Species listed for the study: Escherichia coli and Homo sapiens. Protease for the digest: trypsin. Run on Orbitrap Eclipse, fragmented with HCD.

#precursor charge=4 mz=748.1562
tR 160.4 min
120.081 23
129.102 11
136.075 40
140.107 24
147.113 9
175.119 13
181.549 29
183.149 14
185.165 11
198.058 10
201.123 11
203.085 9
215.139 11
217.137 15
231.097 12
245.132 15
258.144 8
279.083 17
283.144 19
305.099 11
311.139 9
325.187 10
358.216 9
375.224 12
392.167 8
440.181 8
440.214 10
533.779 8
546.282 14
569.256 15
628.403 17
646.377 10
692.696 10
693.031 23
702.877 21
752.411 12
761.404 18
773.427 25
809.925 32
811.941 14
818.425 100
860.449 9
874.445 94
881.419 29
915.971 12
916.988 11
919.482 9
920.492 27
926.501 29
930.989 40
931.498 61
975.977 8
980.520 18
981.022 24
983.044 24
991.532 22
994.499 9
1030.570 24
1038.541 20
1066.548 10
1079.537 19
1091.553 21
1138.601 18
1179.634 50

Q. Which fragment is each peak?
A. 147.113: y1 +K | 375.224: y3 +VE | 646.377: y6 +GTI | 761.404: y7 +N[+0.9840] | 818.425: y8 +G | 1030.570: y10 +VL | 919.482: b8 | 1066.548: b9 +F | 533.779: b9²⁺ | 1179.634: b10 +L | 702.877: b12²⁺ +PQ | 752.411: b13²⁺ +V | 809.925: b14²⁺ +D | 874.445: b15²⁺ +E | 930.989: b16²⁺ +I | 980.520: b17²⁺ +V | 129.102: y1-H2O | 258.144: y2-H2O | 201.123: internal VT | 215.139: internal TI | 325.187: internal PQV | 440.214: internal PQVD | 569.256: internal PQVDE | 120.081: immonium F | 931.498: b16²⁺ 13C | 981.022: b17²⁺ 13C

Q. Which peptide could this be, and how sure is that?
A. {"LLVTHSMHFLPQVDEIVVLGN[+0.9840]GTIVEK": "98%"}

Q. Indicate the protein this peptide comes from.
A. ATP-binding cassette sub-family C member 2 (ABCC2, Q92887, Homo sapiens), residues 816 to 842.